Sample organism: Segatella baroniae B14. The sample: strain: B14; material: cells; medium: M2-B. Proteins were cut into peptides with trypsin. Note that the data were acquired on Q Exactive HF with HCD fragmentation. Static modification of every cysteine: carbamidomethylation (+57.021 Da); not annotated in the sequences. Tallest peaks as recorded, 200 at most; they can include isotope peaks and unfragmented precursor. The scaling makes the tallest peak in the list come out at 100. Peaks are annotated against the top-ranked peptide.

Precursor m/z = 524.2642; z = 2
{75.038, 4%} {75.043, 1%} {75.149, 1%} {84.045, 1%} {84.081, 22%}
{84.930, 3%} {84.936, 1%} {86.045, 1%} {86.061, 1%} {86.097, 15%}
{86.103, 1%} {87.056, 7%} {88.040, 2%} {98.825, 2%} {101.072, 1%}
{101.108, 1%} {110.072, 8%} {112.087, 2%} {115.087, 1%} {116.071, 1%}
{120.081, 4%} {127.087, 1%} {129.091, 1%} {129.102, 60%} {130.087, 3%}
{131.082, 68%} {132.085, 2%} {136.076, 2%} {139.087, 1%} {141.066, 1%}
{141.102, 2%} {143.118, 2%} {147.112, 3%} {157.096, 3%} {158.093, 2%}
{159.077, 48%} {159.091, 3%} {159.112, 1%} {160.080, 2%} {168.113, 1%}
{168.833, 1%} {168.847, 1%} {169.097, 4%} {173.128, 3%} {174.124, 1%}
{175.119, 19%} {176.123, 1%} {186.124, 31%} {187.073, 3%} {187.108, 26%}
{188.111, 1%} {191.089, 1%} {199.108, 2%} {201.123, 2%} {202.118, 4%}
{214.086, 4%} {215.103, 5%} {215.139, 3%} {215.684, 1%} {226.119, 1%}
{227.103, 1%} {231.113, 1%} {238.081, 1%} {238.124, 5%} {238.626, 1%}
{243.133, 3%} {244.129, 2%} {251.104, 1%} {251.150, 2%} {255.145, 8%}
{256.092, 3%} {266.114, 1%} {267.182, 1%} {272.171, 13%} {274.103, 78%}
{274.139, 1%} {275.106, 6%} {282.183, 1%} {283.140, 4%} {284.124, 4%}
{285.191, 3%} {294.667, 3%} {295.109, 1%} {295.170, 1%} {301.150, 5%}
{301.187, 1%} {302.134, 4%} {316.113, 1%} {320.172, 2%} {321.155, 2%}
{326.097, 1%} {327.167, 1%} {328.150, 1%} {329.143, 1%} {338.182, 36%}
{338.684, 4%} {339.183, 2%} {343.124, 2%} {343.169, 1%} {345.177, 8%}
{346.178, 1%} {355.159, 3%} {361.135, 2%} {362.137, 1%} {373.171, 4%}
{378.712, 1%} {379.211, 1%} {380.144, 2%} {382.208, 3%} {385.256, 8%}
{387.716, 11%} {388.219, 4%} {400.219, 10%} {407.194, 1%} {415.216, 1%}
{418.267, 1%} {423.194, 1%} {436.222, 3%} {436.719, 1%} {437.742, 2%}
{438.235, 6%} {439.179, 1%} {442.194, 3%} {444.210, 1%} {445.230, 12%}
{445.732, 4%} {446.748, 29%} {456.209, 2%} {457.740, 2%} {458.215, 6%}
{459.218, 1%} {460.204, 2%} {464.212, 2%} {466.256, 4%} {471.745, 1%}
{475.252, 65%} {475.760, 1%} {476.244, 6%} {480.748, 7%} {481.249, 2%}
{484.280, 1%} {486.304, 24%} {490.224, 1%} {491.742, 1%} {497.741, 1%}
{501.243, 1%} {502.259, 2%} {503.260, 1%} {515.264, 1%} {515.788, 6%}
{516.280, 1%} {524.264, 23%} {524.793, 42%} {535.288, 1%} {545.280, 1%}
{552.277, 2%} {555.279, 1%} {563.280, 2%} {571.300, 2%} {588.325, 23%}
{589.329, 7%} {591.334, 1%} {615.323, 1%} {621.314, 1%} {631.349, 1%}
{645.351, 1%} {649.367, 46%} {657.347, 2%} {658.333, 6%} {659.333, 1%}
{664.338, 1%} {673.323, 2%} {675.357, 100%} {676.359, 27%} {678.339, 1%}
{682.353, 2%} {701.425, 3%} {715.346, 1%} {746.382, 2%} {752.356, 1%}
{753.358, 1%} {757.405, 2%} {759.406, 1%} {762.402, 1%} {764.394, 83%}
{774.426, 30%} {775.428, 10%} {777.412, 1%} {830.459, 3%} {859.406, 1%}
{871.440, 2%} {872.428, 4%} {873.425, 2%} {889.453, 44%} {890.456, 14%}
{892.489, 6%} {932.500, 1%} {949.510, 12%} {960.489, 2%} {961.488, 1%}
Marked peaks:
  175.119 y1 +R
  338.182 y2 +Y
  588.325 y4 +LH
  294.667 y4++
  675.357 y5 +S
  774.426 y6 +V
  387.716 y6++
  889.453 y7 +D
  445.230 y7++
  960.489 y8 +A
  480.748 y8++
  159.077 b2 +SA
  274.103 b3 +D
  373.171 b4 +V
  460.204 b5 +S
  158.093 y1-NH3
  320.172 y2-H2O
  321.155 y2-NH3
  458.215 y3-NH3
  571.300 y4-NH3
  657.347 y5-H2O
  658.333 y5-NH3
  757.405 y6-NH3
  378.712 y6-H2O++
  871.440 y7-H2O
  872.428 y7-NH3
  436.222 y7-H2O++
  471.745 y8-H2O++
  141.066 b2-H2O
  256.092 b3-H2O
  355.159 b4-H2O
  442.194 b5-H2O
  555.279 b6-H2O
  131.082 a2
  345.177 a4
  515.264 p-H2O++
  524.264 p++
  159.112 int. VS-CO
  169.097 int. VS-H2O
  173.128 int. SL-CO
  187.073 int. AD
  187.108 int. VS
  201.123 int. SL
  215.103 int. DV
  251.150 int. LH
  284.124 int. DVS-H2O
  302.134 int. DVS
  415.216 int. DVSL
  501.243 int. SLHY
  86.097 imm L/I
  88.040 imm D
  110.072 imm H
  112.087 imm R-NH3
  136.076 imm Y
  132.085 a2 13C
  160.080 b2 13C
  176.123 y1 13C
  188.111 int. VS 13C
  275.106 b3 13C
  295.170 y4++ 13C
  339.183 y2 13C
  346.178 a4 13C
  379.211 y6-H2O++ 13C
  388.219 y6++ 13C
  445.732 y7++ 13C
  459.218 y3-NH3 13C
  481.249 y8++ 13C
  589.329 y4 13C
  659.333 y5-NH3 13C
  676.359 y5 13C
  775.428 y6 13C
  873.425 y7-NH3 13C
  890.456 y7 13C
  961.488 y8 13C
Proposed sequence: SADVSLHYR [high, 99%]
Modified residues: none
Error: -0.6 ppm
Share of listed intensity explained: 53%
Backbone bonds with an ion: 7 of 8
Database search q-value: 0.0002
Source protein: DUF6850 domain-containing protein (PBR_2885, D8DTC9)
Protein positions: 361-369
Species: Segatella baroniae
Order taken from the database: L6-H7
Likely also present: VGKDYTLPR (2+), giving b2 157.096, y2 272.171, b3 285.191, y3 385.256, b4 400.219, y4 486.304, b5 563.280, y5 649.367, y6 764.394, b7 777.412, y7 892.489, y8 949.510